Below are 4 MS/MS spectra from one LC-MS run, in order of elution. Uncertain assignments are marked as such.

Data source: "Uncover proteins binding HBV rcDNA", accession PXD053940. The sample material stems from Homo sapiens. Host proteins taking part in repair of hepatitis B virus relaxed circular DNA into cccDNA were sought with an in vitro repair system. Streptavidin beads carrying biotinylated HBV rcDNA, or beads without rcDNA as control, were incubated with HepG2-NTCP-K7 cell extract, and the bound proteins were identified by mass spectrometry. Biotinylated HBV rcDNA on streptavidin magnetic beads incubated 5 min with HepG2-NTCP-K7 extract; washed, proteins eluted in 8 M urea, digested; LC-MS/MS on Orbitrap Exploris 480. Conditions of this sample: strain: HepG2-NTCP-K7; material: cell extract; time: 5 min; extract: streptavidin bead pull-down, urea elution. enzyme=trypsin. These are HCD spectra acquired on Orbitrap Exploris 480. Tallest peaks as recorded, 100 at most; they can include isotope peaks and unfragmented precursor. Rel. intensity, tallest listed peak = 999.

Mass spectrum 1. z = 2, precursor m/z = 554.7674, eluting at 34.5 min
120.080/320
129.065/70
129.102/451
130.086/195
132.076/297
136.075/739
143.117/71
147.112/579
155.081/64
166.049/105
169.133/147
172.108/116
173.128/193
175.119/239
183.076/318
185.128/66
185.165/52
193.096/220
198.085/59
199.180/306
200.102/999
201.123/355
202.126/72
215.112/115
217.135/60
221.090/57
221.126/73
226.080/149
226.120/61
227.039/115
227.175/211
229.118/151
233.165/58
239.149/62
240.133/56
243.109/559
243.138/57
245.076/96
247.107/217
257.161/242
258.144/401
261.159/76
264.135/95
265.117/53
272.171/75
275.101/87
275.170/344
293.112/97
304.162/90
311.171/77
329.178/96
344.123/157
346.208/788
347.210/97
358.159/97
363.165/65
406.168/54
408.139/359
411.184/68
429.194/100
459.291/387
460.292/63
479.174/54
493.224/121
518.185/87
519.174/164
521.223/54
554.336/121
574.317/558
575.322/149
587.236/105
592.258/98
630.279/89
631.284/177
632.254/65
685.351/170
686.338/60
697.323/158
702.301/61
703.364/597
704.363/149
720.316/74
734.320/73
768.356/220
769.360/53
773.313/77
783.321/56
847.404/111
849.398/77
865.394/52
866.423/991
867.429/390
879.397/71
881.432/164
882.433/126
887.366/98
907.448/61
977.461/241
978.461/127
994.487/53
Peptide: unidentified
Neutral mass: 1107.520 Da

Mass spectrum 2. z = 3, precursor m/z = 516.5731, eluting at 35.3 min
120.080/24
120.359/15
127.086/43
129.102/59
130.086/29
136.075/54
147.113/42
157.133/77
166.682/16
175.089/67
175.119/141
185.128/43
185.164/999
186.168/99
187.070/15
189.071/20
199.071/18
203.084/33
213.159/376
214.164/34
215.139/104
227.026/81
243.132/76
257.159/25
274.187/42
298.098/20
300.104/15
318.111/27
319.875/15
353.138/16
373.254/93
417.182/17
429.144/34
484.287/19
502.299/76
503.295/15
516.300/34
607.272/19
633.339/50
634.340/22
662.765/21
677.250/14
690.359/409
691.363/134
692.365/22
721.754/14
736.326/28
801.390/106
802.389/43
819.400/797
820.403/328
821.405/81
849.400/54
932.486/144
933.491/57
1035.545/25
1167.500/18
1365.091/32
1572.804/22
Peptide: no reliable match
Neutral mass: 1546.697 Da

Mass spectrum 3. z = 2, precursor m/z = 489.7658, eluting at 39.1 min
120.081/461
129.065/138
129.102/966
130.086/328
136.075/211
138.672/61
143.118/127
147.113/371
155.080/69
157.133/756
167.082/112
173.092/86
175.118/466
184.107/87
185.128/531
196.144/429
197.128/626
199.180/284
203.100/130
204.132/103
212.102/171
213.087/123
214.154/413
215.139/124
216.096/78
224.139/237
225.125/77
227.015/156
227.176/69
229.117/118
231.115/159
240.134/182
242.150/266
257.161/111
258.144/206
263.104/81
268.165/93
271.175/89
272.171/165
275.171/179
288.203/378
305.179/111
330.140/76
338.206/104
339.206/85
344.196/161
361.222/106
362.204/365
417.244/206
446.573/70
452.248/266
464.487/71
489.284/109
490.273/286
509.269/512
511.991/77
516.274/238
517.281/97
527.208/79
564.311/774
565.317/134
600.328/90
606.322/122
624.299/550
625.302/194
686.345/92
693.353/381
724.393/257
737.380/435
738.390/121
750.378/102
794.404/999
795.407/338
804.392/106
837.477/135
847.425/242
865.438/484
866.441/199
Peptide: LATEFELR
P(correct): 99%
Other possibilities: none
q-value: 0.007 | Protein: CCR4-NOT transcription complex subunit 1 (CNOT1, A5YKK6) | Residues: 1523-1530 | Neutral mass: 977.517 Da | Order taken from the database: none
Interpreted peaks:
imm(F) 120.081
a2 157.133
y1 175.118
b2 185.128
b3-H2O 268.165
y2-NH3 271.175
y2 288.203
y3 417.244
y4 564.311
y4 isotope 565.317
y5 693.353
y6 794.404
y6 isotope 795.407
y7-H2O 847.425
y7 865.438
y7 isotope 866.441
Another precursor seems to contribute: QLLDFSQK, charge 2, m/z 489.77; its peaks: y1 147.113, b2 242.150, y2 275.171, y3 362.204, y4 509.269, y5 624.299, y6 737.380

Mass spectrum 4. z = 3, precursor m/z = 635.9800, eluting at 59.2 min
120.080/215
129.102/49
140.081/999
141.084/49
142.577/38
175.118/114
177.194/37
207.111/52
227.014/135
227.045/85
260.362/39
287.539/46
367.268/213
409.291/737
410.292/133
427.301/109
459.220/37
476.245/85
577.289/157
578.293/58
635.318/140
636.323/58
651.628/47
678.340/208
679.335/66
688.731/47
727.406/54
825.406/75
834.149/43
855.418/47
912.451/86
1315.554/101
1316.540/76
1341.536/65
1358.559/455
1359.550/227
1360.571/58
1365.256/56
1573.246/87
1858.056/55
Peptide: no peptide assigned
Neutral mass: 1904.918 Da